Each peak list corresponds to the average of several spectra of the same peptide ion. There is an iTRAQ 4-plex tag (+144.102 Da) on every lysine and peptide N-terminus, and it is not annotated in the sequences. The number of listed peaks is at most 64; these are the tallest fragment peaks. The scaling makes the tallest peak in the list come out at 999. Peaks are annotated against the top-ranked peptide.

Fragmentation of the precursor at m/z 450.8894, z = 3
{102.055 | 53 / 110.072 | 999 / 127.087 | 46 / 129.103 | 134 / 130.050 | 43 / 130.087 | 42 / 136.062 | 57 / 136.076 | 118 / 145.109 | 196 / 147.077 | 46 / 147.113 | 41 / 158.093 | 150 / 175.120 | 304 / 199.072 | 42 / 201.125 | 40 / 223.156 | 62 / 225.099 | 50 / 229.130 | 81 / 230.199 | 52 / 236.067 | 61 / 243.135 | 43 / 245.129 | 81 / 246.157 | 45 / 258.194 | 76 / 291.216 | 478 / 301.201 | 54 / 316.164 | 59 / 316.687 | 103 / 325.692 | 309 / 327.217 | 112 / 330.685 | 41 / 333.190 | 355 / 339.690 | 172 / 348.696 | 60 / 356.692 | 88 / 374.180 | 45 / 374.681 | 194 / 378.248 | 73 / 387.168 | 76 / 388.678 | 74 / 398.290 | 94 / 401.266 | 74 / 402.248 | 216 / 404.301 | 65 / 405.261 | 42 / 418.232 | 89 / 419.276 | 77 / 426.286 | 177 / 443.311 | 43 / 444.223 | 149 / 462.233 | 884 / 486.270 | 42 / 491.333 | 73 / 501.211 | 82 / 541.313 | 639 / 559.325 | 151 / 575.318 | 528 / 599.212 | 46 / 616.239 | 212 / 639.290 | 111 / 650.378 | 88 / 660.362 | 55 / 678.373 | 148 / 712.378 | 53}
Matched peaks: 110.072 (imm. H) | 462.233 (y4) | 541.313 (b4-H3PO4) | 575.318 (y5) | 333.190 (y3) | 175.120 (y1) | 145.109 (intact tag) | 426.286 (b3-H3PO4) | 339.690 (b5-H3PO4++) | 158.093 (y1-NH3) | 444.223 (y4-H2O) | 678.373 (b5-H3PO4) | 327.217 (b2-H3PO4) | 639.290 (b4) | 418.232 (prec-H3PO4+++) | 356.692 (y6++) | 229.130 (y2-NH3) | 258.194 (b1) | 388.678 (b5++) | 316.164 (y3-NH3) | 102.055 (imm. E) | 712.378 (y6) | 230.199 (a1) | 246.157 (y2) | 243.135 (internal IE)
Proposed peptides: {"IS[Phospho]VDHIESAR": "confident"}
Molecular formula: C51[13C]3H92N16[15N]O21P
Calculated monoisotopic mass: 1349.6462 Da
Share of listed intensity explained: 61%
Bonds covered: 7 of 9
Order not shown by the fragments: S2-D4

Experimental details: Sample: Plasmodium falciparum. The experiment used HCD for fragmentation.